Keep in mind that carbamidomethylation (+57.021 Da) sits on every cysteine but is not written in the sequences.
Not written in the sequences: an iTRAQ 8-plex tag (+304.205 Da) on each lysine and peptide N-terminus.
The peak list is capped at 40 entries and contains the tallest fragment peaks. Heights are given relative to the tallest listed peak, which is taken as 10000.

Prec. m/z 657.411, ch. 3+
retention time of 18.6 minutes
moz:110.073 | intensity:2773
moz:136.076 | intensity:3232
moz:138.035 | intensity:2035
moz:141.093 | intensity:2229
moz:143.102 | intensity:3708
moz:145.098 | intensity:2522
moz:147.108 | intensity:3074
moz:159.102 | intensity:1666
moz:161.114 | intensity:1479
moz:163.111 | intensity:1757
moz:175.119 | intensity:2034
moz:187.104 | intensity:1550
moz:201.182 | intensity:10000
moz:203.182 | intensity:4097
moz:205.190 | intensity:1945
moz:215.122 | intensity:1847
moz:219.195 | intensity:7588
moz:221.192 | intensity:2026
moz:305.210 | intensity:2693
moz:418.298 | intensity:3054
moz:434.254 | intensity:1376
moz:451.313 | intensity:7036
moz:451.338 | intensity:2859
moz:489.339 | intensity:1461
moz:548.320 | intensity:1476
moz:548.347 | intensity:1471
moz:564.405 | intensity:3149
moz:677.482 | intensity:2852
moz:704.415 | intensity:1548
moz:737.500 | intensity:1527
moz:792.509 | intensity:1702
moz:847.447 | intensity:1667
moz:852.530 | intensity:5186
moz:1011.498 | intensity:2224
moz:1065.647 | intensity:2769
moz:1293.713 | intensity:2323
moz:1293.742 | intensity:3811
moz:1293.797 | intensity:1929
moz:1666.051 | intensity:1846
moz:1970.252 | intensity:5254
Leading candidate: KDVNLDLIK, strong
Calculated mass: 1969.2340 Da
Measured neutral mass: 1969.211 Da
Annotated peaks:
305.210 → tag ion
451.313 → y(1)
564.405 → y(2)
677.482 → y(3)
737.500 → b(1)
792.509 → y(4)
852.530 → b(2)
1065.647 → b(4)
1293.742 → b(6)

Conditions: The sample derives from Arachis hypogaea. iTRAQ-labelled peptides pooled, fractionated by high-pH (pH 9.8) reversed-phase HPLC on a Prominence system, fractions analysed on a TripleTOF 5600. Recorded for this sample: run type: fraction series; material: shell; extract: high-pH reversed-phase peptide fraction; itraq channels: mixed treatment conditions. Peptides were generated by digestion with trypsin. Data were collected on TripleTOF 5600.